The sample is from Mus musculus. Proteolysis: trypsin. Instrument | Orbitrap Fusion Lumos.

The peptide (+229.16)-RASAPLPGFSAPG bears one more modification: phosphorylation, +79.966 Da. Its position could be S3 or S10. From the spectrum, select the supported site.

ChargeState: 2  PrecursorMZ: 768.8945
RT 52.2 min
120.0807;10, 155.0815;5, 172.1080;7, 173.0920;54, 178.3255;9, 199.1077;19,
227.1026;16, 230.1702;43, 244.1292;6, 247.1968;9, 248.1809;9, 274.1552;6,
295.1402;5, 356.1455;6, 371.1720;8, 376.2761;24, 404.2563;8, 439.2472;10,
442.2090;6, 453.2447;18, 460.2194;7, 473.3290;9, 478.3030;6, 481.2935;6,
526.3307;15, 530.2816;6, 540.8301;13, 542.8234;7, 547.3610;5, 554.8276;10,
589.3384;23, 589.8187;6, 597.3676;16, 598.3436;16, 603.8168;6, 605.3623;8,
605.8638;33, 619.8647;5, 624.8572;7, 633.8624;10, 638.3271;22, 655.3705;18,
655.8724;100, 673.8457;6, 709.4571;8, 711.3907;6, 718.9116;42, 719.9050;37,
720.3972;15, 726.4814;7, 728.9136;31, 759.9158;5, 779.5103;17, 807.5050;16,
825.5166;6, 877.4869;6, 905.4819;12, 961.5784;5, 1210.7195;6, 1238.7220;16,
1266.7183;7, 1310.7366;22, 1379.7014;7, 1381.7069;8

Compatible with b6++ at 453.2447, b9++ at 603.8168 and b6 at 905.4819: S3. Not compatible: S10. The modified site is S3, giving (+229.16)-RAS(+79.97)APLPGFSAPG.

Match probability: 0.99
Fragment matches: 120.0807: immonium F; 155.0815: y2-H2O; 173.0920: y2; 230.1702: intact tag; 244.1292: y3; 404.2563: b6-H3PO4++; 453.2447: b6++; 460.2194: y5-H2O; 481.2935: b8-H3PO4++; 526.3307: b3-H3PO4; 530.2816: b8++; 554.8276: b9-H3PO4++; 597.3676: b4-H3PO4; 598.3436: b10-H3PO4++; 603.8168: b9++; 633.8624: b11-H3PO4++; 638.3271: b10-H2O++; 673.8457: b11-H2O++; 719.9050: precursor-H3PO4++; 807.5050: b6-H3PO4; 877.4869: a6; 905.4819: b6; 961.5784: b8-H3PO4; 1266.7183: b11-H3PO4